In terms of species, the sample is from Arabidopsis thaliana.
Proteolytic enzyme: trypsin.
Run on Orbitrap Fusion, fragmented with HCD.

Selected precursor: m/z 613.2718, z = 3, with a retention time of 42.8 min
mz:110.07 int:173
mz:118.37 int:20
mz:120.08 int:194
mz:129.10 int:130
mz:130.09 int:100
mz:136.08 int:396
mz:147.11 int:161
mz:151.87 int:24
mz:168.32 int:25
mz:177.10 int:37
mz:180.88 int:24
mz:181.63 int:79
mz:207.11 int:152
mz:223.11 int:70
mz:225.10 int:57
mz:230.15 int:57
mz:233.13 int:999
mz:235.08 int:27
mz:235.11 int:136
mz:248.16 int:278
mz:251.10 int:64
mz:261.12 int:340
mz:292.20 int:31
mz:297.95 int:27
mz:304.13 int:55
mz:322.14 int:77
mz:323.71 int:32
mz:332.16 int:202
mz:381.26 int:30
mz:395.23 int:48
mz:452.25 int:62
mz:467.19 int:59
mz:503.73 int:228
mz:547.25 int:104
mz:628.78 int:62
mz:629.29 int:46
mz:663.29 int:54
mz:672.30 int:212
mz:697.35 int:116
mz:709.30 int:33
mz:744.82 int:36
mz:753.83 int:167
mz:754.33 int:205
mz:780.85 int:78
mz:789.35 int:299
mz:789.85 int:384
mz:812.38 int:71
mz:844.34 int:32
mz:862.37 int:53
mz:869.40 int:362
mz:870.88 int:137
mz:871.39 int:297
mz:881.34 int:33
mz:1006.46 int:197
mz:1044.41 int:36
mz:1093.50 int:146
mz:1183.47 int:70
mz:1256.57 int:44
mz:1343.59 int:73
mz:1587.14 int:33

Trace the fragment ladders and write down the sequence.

The uncharged mass of the precursor at m/z 613.2718 (3+) is 1836.794 Da.

Beginning at water plus a proton (19.018), read the y ions from the C-terminus:
y1 147.11: +128.09 = K
y2 248.16: +101.05 = T
y3 395.23: +147.07 = F
y4 452.25: +57.02 = G
y(n) 697.35: +245.10 = a gap that could be M + N
y(n) 812.38: +115.03 = D
y(n) 869.40: +57.02 = G
y(n) 1006.46: +137.06 = H
y(n) 1093.50: +87.04 = S
y(n) 1256.57: +163.07 = Y
y(n) 1343.59: +87.02 = S
Last y ion to MH+: 494.21 = a gap of unknown composition

b ladder, starting at 1.007 for a proton, read from the N-terminus:
b2 261.12: +260.11 = a gap that could be L/I + M(+15.99), or P + Y
b3 332.16: +71.04 = A

Joining the ladders at b 332.16 and y 1343.59: 163.06 = Y

Sequence with mass gaps: {260.11}AYSYSHGD{245.10}GFTK.

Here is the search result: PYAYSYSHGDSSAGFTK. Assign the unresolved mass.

PY accounts for the 260.11 gap (calc. 260.116).
SSA accounts for the 245.10 gap (calc. 245.101).
Whole peptide: calculated 1836.795 Da, measured 1836.794.

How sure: almost certain, 99%
Peak identities: 233.13 (a(2)), 136.08 (Y immonium), 789.85 (y(15)++ iso1), 869.40 (y(9)), 261.12 (b(2)), 789.35 (y(15)++), 248.16 (y(2)), 503.73 (y(10)++), 672.30 (y(13)++), 754.33 (y(14)++ iso1), 332.16 (b(3)), 1006.46 (y(10)), 120.08 (F immonium), 110.07 (H immonium), 753.83 (y(14)++), 147.11 (y(1)), 207.11 (internal YA-CO), 1093.50 (y(11)), 870.88 (y(16)++), 235.11 (internal YA), 129.10 (y(1)-H2O), 697.35 (y(7)), 547.25 (y(11)++), 130.09 (y(1)-NH3), 322.14 (internal AYS), 1343.59 (y(13)), 812.38 (y(8)), 223.11 (internal YS-CO), 251.10 (internal YS), 628.78 (y(12)++), 452.25 (y(4)), 230.15 (y(2)-H2O), 225.10 (internal SH), 304.13 (internal AYS-H2O), 663.29 (y(13)-H2O++), 862.37 (y(16)-NH3++), 395.23 (y(3)), 1256.57 (y(12)), 744.82 (y(14)-H2O++)